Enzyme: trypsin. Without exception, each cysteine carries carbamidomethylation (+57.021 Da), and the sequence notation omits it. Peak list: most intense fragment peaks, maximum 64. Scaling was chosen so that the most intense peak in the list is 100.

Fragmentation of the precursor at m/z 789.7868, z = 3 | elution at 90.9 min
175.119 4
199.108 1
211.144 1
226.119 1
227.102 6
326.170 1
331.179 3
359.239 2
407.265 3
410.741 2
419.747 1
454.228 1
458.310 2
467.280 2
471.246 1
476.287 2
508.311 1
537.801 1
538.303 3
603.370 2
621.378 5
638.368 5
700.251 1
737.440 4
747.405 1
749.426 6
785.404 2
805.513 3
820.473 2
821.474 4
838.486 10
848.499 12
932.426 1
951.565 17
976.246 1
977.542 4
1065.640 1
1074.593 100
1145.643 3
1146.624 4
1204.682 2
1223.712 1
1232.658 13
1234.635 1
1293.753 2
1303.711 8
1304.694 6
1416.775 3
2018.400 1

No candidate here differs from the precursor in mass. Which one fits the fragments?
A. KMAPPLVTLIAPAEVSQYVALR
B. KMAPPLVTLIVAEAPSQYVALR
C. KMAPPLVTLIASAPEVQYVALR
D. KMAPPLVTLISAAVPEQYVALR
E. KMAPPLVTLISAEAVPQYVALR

Candidate C. The number of matched b and y ions is 15 for A, 14 for B, 21 for C, 18 for D and 15 for E.

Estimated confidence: 99%
Peak labels: y9+ = 1074.593, b9+ = 951.565, y11+ = 1232.658, y7+ = 848.499, b8+ = 838.486, y12+ = 1303.711, y6+ = 749.426, int PE = 227.102, y5+ = 621.378, b6+ = 638.368, b7+ = 737.440, y1+ = 175.119, b8-NH3+ = 821.474, y8+ = 977.542, int PPLV = 407.265, b3+ = 331.179, y13+ = 1416.775, y10+ = 1145.643, y3+ = 359.239, y4+ = 458.310, b13+ = 1293.753, b8-H2O+ = 820.473, b9-H2O++ = 467.280, b9++ = 476.287, b8-H2O++ = 410.741, b8++ = 419.747, int PE-CO = 199.108, int PPLVT = 508.311, int PEV = 326.170, int PEVQ = 454.228, y9++ = 537.801, int PL = 211.144